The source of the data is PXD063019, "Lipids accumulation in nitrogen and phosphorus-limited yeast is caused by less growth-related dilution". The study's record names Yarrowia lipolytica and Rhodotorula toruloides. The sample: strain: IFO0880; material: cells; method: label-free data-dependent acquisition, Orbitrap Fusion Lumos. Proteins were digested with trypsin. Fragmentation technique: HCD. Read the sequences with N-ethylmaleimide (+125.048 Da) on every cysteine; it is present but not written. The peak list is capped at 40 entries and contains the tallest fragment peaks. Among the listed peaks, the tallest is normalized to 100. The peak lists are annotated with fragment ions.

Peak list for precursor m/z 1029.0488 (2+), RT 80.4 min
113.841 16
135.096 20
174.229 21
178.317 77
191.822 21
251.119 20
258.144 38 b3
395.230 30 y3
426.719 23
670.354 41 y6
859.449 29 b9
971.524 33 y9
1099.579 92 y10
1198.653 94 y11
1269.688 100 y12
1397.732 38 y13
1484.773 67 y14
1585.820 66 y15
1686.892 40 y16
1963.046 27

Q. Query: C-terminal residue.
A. It is lysine (K).

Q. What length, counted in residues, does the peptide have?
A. It contains 20 residues.

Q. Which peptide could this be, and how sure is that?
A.
1. SLGLTTSQAVQTTVFGATFK [firm]

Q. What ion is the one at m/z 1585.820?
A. The peak at m/z 1585.820 is y15: the last 15 residues (TSQAVQTTVFGATFK), charge 1+.